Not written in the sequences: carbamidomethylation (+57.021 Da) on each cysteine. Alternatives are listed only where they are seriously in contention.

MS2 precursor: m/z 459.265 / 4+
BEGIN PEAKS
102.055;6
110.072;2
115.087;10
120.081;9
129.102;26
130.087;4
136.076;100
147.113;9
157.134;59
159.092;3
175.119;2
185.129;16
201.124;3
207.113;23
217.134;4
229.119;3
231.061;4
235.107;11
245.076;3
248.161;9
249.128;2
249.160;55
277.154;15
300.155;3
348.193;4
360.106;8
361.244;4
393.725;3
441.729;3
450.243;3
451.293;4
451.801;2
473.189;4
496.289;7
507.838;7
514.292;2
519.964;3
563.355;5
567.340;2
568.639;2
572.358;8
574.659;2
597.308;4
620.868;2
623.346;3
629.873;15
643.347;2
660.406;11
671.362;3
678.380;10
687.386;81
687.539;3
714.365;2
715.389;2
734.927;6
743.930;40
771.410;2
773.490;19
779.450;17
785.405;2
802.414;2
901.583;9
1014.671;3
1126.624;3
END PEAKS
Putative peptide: LYALDDELKLGNKLTK (99%)
Mods: none
Molecular formula: C83H140N20O26
Monoisotopic mass: 1833.0248 Da
Matched intensity: 89%
Backbone bonds with an ion: 12 of 15
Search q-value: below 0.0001
Precursor neutral mass: 1833.031 Da
Assigned peaks: {"136.076": "Imm-Y", "687.386": "y12++", "157.134": "int. AL-CO", "249.160": "a2", "743.930": "y13++", "129.102": "y1-H2O", "207.113": "int. YA-CO", "773.490": "y7", "779.450": "y14++", "185.129": "int. AL", "629.873": "y11++", "277.154": "b2", "235.107": "int. YA", "660.406": "y6", "678.380": "y12-H2O++", "901.583": "y8", "248.161": "y2", "147.113": "y1", "360.106": "int. DDE", "572.358": "y10++", "496.289": "y13+++", "507.838": "y9++", "734.927": "y13-H2O++", "102.055": "Imm-E", "563.355": "y10-H2O++", "361.244": "y3", "130.087": "y1-NH3", "348.193": "b3", "451.293": "y8++", "473.189": "int. LDDE", "231.061": "int. DD", "201.124": "int. LD-CO", "519.964": "y14+++", "245.076": "int. DE", "1014.671": "y9", "229.119": "int. LD", "300.155": "int. ALD", "620.868": "y11-H2O++"}

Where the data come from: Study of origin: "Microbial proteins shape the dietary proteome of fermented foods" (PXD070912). Recorded for this sample: material: tempeh; extract: SDS lysate, S-Trap tryptic peptides. Cleavage enzyme: trypsin. Acquisition: HCD on Orbitrap Exploris 480.